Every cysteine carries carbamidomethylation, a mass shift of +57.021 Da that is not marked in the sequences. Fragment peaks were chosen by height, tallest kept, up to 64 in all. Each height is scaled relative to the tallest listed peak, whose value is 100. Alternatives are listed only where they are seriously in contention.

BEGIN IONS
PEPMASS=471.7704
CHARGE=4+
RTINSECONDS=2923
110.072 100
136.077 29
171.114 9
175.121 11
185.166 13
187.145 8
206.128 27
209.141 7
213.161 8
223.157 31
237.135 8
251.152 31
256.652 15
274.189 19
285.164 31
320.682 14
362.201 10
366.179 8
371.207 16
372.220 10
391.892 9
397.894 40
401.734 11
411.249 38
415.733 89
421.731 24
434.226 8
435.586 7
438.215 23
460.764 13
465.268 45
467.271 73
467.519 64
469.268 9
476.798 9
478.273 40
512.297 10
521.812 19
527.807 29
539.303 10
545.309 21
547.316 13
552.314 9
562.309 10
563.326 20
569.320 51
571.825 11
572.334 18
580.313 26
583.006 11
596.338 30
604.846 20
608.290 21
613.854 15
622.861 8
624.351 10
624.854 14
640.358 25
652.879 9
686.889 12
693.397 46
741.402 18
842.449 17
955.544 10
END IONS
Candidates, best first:
- HIDTILHVLTTAGTHVR [high]
Chemical formula: C83H138N26O24
Calculated monoisotopic mass: 1883.0377 Da
Precursor mass error: +7.8 ppm
Bonds covered: 15 of 16
Species: Homo sapiens
Neutral mass: 1883.052 Da
Residues whose order the peaks leave open: T4-I5
Marked peaks: 110.072 imm H; 175.121 y1; 185.166 int. VL-28; 206.128 y3^2+; 209.141 int. HV-28; 213.161 int. VL; 223.157 a2; 237.135 int. HV; 251.152 b2; 256.652 y4^2+; 274.189 y2; 285.164 y5^2+; 320.682 y6^2+; 362.201 y7-18^2+; 366.179 b3; 371.207 y7^2+; 397.894 y11^3+; 411.249 y3; 415.733 b7^2+; 421.731 y8^2+; 435.586 y12^3+; 465.268 b8^2+; 467.271 p-18^4+; 467.519 p-17^4+; 469.268 y9-18^2+; 478.273 y9^2+; 512.297 y4; 521.812 b9^2+; 527.807 y10^2+; 545.309 y15^3+; 552.314 a5; 562.309 b5-18; 563.326 b10-18^2+; 569.320 y5; 572.334 b10^2+; 580.313 b5; 583.006 y16^3+; 596.338 y11^2+; 613.854 b11-18^2+; 622.861 b11^2+; 640.358 y6; 652.879 y12^2+; 686.889 b13^2+; 693.397 b6; 741.402 y7; 842.449 y8; 955.544 y9

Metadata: Sample organism: Homo sapiens. The method of fragmentation was HCD.